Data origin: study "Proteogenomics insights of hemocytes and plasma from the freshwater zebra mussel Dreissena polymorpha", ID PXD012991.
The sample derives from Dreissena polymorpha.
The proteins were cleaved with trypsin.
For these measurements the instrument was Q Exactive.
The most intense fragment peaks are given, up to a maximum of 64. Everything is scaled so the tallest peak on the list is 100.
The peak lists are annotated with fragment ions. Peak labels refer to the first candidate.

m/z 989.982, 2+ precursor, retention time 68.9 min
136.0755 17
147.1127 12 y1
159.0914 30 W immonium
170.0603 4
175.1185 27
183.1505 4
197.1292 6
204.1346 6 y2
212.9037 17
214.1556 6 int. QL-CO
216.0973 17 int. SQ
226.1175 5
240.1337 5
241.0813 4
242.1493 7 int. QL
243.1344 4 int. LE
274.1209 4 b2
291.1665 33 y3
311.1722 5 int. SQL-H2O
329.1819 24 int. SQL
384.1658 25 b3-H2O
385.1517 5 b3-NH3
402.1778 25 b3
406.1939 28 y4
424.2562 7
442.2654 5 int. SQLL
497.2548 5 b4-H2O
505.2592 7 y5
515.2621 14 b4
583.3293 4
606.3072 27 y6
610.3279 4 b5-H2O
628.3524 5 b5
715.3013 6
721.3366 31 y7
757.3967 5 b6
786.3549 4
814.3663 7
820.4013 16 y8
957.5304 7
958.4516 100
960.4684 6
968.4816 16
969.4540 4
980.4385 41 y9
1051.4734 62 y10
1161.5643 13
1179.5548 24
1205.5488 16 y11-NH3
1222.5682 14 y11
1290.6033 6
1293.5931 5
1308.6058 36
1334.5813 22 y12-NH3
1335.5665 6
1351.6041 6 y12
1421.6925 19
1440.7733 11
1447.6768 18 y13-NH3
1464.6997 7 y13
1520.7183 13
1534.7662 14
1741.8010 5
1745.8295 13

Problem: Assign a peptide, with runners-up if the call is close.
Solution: WSQLLEK(carb)AC(cam)VDTVDSGK
Est. probability: 90%
Next best: none close

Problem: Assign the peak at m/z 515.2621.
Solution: The peak at m/z 515.2621 is the ion b4, which here means the first 4 residues (WSQL), charge 1+.